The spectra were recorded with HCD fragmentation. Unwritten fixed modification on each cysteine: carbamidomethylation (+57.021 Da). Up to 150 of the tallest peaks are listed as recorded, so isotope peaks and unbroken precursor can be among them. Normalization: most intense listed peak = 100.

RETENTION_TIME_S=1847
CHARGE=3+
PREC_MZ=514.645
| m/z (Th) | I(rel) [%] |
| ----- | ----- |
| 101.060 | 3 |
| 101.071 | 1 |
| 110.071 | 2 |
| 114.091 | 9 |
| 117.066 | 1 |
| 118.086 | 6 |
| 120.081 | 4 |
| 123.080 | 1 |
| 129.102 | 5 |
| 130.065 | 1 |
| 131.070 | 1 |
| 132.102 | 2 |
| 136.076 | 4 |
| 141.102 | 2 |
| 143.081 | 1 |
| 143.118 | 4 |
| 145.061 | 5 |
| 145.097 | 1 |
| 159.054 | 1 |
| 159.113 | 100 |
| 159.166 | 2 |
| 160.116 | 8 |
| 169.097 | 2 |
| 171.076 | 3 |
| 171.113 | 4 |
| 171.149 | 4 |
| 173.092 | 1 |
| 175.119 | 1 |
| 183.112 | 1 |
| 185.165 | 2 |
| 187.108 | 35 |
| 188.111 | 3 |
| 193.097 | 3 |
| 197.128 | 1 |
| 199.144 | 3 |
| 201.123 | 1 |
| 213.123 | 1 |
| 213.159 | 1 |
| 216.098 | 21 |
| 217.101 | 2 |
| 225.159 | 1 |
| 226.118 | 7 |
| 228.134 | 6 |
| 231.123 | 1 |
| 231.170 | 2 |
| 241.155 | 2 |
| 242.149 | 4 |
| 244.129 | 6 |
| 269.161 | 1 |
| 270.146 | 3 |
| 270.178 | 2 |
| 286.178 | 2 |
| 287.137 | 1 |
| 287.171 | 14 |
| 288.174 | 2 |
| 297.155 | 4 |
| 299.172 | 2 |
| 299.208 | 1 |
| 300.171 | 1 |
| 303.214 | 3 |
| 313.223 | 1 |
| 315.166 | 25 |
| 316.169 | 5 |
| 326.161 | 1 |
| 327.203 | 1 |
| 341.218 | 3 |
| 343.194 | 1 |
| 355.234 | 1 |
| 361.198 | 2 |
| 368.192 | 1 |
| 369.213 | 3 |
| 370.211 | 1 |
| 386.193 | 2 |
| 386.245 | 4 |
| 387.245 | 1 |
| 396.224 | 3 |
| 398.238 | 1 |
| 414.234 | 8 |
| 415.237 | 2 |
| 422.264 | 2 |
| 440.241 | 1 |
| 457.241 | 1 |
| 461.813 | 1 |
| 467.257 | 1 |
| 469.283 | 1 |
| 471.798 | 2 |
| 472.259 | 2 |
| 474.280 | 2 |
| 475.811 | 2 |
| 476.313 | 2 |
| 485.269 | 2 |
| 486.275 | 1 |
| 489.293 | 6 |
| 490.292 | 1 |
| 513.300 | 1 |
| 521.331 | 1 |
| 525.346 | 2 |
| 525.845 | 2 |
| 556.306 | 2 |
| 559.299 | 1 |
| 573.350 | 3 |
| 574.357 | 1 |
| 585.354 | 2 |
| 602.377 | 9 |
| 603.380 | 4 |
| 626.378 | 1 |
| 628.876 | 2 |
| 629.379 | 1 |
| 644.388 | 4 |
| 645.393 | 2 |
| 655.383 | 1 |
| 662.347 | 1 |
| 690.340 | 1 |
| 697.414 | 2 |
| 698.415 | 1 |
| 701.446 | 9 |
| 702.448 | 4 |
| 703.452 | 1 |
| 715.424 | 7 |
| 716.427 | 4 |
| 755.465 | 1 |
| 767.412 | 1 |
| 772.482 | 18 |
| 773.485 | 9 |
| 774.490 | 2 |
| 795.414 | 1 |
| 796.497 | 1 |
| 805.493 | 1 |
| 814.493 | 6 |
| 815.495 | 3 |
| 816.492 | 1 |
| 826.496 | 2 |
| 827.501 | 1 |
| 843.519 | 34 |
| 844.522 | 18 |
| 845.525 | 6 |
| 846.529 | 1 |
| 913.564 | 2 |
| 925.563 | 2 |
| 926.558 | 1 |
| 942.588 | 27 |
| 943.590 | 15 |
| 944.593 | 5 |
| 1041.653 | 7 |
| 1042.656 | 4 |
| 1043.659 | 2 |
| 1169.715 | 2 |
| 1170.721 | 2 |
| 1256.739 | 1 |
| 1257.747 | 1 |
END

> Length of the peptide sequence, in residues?
Residue count: 15.

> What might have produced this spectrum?
SVVSGAVVAAVIWRK
Conf.: near certain

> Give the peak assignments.
117.066  internal SG-CO
129.102  y1-H2O
143.081  internal AA
143.118  internal AV-CO
145.061  internal SG
159.113  a2
160.116  a2 iso1
169.097  b2-H2O
171.113  internal AV
171.149  internal VV-CO
185.165  internal VI-CO
187.108  b2
188.111  b2 iso1
199.144  internal VV
213.159  internal VI
216.098  internal SGA
217.101  internal SGA iso1
226.118  internal VSG-H2O
228.134  internal GAV
242.149  internal VAA
244.129  internal VSG
286.178  b3
300.171  internal IW
303.214  y2
315.166  internal VSGA
316.169  internal VSGA iso1
327.203  internal GAVV
341.218  internal AVVA
355.234  internal AAVI
422.264  y7 2+
471.798  y8 2+
489.293  y3
490.292  y3 iso1
521.331  y9 2+
602.377  y4
603.380  y4 iso1
628.876  y12 2+
629.379  y12 2+ iso1
701.446  y5
702.448  y5 iso1
703.452  y5 iso2
772.482  y6
773.485  y6 iso1
774.490  y6 iso2
826.496  y7-NH3
827.501  y7-NH3 iso1
843.519  y7
844.522  y7 iso1
845.525  y7 iso2
846.529  y7 iso3
925.563  y8-NH3
926.558  y8-NH3 iso1
942.588  y8
943.590  y8 iso1
944.593  y8 iso2
1041.653  y9
1042.656  y9 iso1
1043.659  y9 iso2
1169.715  y11
1170.721  y11 iso1
1256.739  y12
1257.747  y12 iso1